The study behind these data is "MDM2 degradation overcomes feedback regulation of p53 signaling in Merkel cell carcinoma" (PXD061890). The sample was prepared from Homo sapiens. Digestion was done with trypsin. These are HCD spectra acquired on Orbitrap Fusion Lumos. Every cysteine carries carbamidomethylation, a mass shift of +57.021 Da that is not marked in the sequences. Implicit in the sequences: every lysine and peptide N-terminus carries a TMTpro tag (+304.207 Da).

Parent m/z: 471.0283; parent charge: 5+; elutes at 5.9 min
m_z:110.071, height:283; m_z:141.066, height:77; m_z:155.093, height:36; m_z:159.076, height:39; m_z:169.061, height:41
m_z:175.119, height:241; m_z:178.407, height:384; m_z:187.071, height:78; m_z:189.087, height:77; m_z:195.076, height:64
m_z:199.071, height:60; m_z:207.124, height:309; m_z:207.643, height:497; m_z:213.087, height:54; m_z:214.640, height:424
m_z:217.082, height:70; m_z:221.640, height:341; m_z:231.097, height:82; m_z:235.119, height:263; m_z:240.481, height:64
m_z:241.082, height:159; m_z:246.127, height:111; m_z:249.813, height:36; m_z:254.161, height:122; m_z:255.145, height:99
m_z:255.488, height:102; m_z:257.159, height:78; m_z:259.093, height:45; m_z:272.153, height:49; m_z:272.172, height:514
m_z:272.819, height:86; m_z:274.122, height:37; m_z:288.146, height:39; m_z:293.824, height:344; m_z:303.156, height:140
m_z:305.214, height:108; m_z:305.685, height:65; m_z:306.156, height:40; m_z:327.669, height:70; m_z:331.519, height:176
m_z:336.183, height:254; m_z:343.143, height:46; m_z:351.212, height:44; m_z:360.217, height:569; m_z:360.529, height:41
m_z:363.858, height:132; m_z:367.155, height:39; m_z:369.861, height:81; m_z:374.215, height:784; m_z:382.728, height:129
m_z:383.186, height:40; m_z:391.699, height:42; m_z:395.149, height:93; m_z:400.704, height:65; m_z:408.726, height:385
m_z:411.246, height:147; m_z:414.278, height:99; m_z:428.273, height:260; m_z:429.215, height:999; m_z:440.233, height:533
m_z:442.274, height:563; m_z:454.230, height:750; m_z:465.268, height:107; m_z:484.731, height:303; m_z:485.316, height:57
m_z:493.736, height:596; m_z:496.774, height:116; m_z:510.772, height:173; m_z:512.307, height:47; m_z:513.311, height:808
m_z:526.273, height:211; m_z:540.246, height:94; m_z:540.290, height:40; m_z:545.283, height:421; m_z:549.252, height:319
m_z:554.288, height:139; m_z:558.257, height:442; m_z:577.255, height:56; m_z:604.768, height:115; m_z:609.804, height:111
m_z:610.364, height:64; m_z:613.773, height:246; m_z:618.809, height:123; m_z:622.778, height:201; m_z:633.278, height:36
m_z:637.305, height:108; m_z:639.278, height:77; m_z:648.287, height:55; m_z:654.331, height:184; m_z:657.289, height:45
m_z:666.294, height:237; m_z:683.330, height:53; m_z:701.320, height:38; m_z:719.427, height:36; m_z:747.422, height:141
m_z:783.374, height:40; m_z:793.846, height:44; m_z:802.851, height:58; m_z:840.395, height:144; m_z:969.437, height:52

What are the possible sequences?
  HAPHCLSEEEGEQDRPR	0.99

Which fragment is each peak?
429.215 -> y7^2 | 513.311 -> b2 | 374.215 -> b4^2 | 454.230 -> b5^2 | 493.736 -> y8^2 | 442.274 -> b1 | 272.172 -> y2 | 558.257 -> y9^2 | 214.640 -> y3^2 | 545.283 -> b7-18^2 | 221.640 -> b1^2 | 549.252 -> y9-18^2 | 207.124 -> int(PH-28) | 484.731 -> y8-18^2 | 110.071 -> imm H | 235.119 -> int(PH) | 428.273 -> y3 | 336.183 -> y5^2 | 613.773 -> y10-18^2 | 175.119 -> y1 | 666.294 -> y11^2 | 526.273 -> y4-17 | 622.778 -> y10^2 | 654.331 -> y5-17 | 510.772 -> b6^2 | 241.082 -> int(EE-18) | 411.246 -> y3-17 | 840.395 -> y7-17 | 747.422 -> b4 | 303.156 -> b5^3 | 554.288 -> b7^2 | 618.809 -> b8^2 | 254.161 -> y2-18 | 246.127 -> int(CL-28) | 609.804 -> b8-18^2 | 305.214 -> intact tag | 255.145 -> y2-17 | 414.278 -> a1 | 395.149 -> int(PHC) | 231.097 -> int(EE-28) | 369.861 -> b7^3 | 257.159 -> b2^2 | 187.071 -> int(EG) | 189.087 -> int(SE-28) | 327.669 -> y5-17^2 | 217.082 -> int(SE) | 400.704 -> y6^2 | 305.685 -> b3^2 | 610.364 -> b3 | 199.071 -> int(SE-18) | 802.851 -> y13^2 | 485.316 -> a2 | 683.330 -> b9^2 | 969.437 -> y8-17 | 272.153 -> y4^2 | 657.289 -> y11-18^2 | 259.093 -> int(EE) | 793.846 -> y13-18^2 | 391.699 -> y6-18^2 | 169.061 -> int(EG-18) | 783.374 -> y6-17 | 306.156 -> int(APH) | 159.076 -> int(EG-28) | 274.122 -> int(CL) | 719.427 -> a4 | 249.813 -> b4^3

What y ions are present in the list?
y1, y2, y3, y4, y5, y6, y7, y8, y9, y10, y11 and y13.

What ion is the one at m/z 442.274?
It is b1 at m/z 442.274: the first residue (H), charge 1+.

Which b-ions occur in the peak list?
b1, b2, b3, b4, b5, b6, b7, b8 and b9.

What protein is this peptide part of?
DnaJ homolog subfamily B member 6 (DNAJB6, O75190), residues 271 to 287.